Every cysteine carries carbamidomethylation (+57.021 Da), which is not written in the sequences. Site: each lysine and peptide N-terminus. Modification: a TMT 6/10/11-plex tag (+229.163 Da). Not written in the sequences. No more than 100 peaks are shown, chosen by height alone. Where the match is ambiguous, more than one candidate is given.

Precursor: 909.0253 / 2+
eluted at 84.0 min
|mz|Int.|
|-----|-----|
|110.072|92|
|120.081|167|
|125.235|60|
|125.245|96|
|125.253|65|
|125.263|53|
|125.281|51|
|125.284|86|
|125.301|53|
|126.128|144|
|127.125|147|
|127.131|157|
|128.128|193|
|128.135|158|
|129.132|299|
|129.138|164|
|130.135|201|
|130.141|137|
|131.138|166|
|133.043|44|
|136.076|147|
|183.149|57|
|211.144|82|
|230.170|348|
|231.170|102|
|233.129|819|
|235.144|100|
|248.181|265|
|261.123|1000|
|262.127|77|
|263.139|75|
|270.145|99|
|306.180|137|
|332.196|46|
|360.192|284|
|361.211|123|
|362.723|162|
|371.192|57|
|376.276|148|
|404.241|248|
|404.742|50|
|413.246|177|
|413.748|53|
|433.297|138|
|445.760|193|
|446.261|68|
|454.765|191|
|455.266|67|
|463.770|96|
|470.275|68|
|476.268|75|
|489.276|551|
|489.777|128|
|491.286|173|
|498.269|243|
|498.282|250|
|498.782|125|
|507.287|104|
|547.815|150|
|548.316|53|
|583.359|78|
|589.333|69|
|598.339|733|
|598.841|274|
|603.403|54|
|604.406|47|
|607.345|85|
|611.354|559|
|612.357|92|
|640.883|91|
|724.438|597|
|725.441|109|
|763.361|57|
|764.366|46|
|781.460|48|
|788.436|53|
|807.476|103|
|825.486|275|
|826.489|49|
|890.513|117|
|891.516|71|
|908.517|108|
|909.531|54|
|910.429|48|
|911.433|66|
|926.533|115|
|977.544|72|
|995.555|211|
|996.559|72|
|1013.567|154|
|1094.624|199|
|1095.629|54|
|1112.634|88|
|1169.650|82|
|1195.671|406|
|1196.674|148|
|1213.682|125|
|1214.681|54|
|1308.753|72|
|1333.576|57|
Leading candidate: MHLLTTSVTLPYVL
How sure: 0.99
Chemical formula: C82[13C]4H142N17[15N]O22S
Monoisotopic mass: 1816.0371 Da
Precursor mass error: -0.6 ppm
Share of listed intensity explained: 70%
Backbone bonds with an ion: 11 of 13
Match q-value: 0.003
Peptide ends: one end was not made by the enzyme
Order not fixed by the main ion series: P11-Y12, V13-L14
Fragment matches: [(261.12, "internal-PY"), (233.13, "internal-PY-CO"), (598.34, "b9-H2O++"), (724.44, "b4"), (611.35, "b3"), (1195.67, "b9-H2O"), (230.17, "tag ion"), (129.13, "reporter ion"), (360.19, "internal-PYV"), (825.49, "b5"), (598.84, "b9-H2O++ iso1"), (498.28, "b7-H2O++"), (498.27, "b2"), (995.56, "b7-H2O"), (130.14, "reporter ion"), (1094.62, "b8-H2O"), (128.13, "reporter ion"), (491.29, "y4"), (131.14, "reporter ion"), (129.14, "reporter ion"), (128.14, "reporter ion"), (127.13, "reporter ion"), (1013.57, "b7"), (547.82, "b8-H2O++"), (1196.67, "b9-H2O iso1"), (136.08, "imm. Y"), (127.13, "reporter ion"), (126.13, "reporter ion"), (130.14, "reporter ion"), (498.78, "b7-H2O++ iso1"), (1213.68, "b9"), (361.21, "b1"), (926.53, "b6"), (725.44, "b4 iso1"), (507.29, "b7++"), (807.48, "b5-H2O"), (231.17, "y2"), (235.14, "internal-YV-CO"), (612.36, "b3 iso1"), (110.07, "imm. H"), (1112.63, "b8"), (607.35, "b9++"), (211.14, "internal-LP"), (583.36, "a3"), (262.13, "internal-PY iso1"), (263.14, "internal-YV"), (1308.75, "b10-H2O"), (996.56, "b7-H2O iso1"), (470.28, "a2"), (183.15, "internal-LP-CO"), (1095.63, "b8-H2O iso1"), (1214.68, "b9 iso1"), (548.32, "b8-H2O++ iso1"), (826.49, "b5 iso1")]

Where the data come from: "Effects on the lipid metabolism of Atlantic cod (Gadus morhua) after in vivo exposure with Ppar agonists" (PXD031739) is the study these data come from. The sample was taken from Gadus morhua. Sample details: material: liver. The peptides come from proteins digested with trypsin. Precursors were fragmented using HCD; instrument: Q Exactive.